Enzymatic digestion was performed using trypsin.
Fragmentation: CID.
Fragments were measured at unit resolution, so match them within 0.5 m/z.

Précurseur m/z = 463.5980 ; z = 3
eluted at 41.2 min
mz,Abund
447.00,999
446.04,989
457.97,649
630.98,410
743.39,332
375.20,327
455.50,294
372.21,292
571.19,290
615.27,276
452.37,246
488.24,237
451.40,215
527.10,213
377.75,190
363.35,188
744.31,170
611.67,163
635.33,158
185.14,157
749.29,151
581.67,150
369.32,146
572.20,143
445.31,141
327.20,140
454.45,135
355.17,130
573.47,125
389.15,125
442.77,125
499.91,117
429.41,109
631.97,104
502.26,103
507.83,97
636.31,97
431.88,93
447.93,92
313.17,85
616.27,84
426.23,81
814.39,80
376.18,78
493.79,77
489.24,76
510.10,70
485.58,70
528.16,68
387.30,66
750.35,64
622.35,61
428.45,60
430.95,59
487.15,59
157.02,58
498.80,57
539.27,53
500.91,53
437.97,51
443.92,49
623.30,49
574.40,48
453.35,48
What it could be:
  KNFHINFITVR | near certain
Error: -0.2 ppm | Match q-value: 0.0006 | Observed mass: 1387.772 Da | Order not fixed by the main ion series: N2-H4, T9-R11
Explained peaks: 630.98 -> y10++, 375.20 -> y3, 488.24 -> y4, 451.40 -> b7++, 377.75 -> b6++, 635.33 -> y5, 749.29 -> y6, 507.83 -> b8++, 431.88 -> y7++, 376.18 -> y3 iso1, 489.24 -> y4 iso1, 510.10 -> b4-NH3, 750.35 -> y6 iso1, 157.02 -> y1-H2O, 498.80 -> b8-H2O++